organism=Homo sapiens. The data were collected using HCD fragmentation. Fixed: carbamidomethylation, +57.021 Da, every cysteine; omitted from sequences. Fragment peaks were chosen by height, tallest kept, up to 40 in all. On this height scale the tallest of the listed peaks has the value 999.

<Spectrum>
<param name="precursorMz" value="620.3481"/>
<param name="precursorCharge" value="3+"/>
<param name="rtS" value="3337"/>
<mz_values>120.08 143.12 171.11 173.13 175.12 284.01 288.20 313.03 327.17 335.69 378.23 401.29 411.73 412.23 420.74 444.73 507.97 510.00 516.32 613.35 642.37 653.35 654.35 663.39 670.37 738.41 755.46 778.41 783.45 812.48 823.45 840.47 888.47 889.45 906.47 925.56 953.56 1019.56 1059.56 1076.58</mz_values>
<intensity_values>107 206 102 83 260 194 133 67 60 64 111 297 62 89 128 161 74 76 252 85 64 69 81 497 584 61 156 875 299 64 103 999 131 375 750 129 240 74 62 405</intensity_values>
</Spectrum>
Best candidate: [Carbamyl]-IKISQGLGLQDFDLIR (probable, 90%)
Theoretical neutral mass: 1858.0312 Da
Matched intensity: 54%
Backbone bonds with an ion: 9 of 15
Protein: Protein kinase C zeta type (PRKCZ, Q05513)
Species: Homo sapiens
Peaks accounted for: imm(F) = 120.08, GL-CO internal = 143.12, GL internal = 171.11, y1 = 175.12, y2 = 288.20, y3 = 401.29, y7-H2O++ = 444.73, y4 = 516.32, y5 = 663.39, y6 = 778.41, y7-H2O = 888.47, y7-NH3 = 889.45, y7 = 906.47, y8 = 1019.56, y9-NH3 = 1059.56, y9 = 1076.58